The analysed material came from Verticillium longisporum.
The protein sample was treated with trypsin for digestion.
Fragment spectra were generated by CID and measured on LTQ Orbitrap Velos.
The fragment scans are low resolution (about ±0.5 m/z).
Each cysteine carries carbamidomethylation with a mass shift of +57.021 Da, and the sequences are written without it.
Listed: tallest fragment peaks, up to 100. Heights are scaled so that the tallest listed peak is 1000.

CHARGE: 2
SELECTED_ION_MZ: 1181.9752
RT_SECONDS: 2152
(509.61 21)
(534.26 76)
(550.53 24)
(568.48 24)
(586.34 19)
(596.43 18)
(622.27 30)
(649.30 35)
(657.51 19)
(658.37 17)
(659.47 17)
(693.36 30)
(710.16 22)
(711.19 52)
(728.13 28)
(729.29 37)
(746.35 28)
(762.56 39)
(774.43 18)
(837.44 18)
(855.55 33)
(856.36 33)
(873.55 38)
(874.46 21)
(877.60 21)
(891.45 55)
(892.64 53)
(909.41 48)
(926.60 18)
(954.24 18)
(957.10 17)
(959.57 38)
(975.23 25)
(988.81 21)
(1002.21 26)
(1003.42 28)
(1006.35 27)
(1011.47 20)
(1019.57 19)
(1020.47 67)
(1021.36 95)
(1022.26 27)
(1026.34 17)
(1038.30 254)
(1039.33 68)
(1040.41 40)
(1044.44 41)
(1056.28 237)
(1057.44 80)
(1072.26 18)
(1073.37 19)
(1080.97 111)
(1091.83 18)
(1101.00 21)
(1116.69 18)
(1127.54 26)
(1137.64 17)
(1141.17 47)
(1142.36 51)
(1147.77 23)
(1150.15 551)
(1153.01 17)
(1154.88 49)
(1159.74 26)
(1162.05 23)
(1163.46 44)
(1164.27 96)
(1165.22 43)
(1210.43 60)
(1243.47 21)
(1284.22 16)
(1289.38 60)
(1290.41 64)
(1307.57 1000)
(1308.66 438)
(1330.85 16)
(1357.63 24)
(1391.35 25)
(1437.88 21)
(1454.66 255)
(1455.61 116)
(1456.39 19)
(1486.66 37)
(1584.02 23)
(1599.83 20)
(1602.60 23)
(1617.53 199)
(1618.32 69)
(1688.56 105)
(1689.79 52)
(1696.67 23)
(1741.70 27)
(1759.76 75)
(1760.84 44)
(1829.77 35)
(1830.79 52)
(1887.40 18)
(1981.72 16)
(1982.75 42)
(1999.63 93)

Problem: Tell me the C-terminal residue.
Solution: K, that is, lysine.

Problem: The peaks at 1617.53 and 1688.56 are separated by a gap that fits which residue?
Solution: The spacing of 71.03 matches alanine (A), whose residue mass is 71.04.

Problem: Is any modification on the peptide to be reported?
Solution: Yes, list oxidation on M10 and oxidation on M13.

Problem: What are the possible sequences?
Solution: SDGTNEAAYM(+15.99)PGM(+15.99)EDLDGIGCK [0.99]

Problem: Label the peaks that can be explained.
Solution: 1307.57 = y(12), 1308.66 = y(12) isotope, 1454.66 = y(13), 1038.30 = b(10)-H2O, 1056.28 = b(10), 1617.53 = y(14), 1455.61 = y(13) isotope, 1080.97 = y(20)++, 1688.56 = y(15), 1999.63 = b(19), 1057.44 = b(10) isotope, 534.26 = y(5), 1759.76 = y(16), 1290.41 = y(12)-NH3, 891.45 = b(9)-H2O, 909.41 = b(9), 1760.84 = y(16) isotope, 1982.75 = b(19)-NH3, 729.29 = b(8)-NH3, 1486.66 = b(14), 1829.77 = b(17), 649.30 = y(6), 728.13 = b(8)-H2O, 746.35 = b(8), 1741.70 = y(16)-H2O, 1006.35 = y(9), 1357.63 = b(13), 1696.67 = b(16)-H2O

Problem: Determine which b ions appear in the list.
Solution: b8, b9, b10, b13, b14, b17 and b19.